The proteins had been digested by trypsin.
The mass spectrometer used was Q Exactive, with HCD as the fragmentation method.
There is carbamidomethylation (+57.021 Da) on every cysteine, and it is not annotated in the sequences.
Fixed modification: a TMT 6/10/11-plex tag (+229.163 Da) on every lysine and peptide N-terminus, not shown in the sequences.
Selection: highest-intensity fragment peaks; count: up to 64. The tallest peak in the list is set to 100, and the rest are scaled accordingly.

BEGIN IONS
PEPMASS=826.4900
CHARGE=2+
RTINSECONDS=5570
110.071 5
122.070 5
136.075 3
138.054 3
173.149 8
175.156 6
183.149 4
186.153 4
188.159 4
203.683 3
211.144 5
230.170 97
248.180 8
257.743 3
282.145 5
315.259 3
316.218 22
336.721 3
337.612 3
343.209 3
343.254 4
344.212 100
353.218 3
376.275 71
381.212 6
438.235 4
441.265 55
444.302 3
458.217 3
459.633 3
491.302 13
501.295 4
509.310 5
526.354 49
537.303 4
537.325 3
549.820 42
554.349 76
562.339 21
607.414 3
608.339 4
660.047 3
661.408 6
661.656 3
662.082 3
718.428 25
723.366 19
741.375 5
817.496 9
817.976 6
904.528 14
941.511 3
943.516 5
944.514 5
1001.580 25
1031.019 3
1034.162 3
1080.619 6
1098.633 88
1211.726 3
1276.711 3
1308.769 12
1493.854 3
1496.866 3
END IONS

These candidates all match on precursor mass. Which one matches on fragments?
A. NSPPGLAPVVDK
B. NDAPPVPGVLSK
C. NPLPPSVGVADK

C = NPLPPSVGVADK. b and y ion matches: 5 for A, 4 for B and 17 for C.

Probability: 99%
Ion assignments: int. PL-CO at 183.149, int. PL at 211.144, intact tag at 230.170, int. PPS at 282.145, a1 at 316.218, b1 at 344.212, y1 at 376.275, int. PPSV at 381.212, int. PPSVG at 438.235, b2 at 441.265, y2 at 491.302, y8²⁺ at 501.295, a3 at 526.354, int. PPSVGV at 537.303, b3-NH3 at 537.325, y9²⁺ at 549.820, b3 at 554.349, y3 at 562.339, y4 at 661.408, y5 at 718.428, y6 at 817.496, precursor-NH3²⁺ at 817.976, y7 at 904.528, y8 at 1001.580, y9-H2O at 1080.619, y9 at 1098.633, y10 at 1211.726, b11 at 1276.711, y11 at 1308.769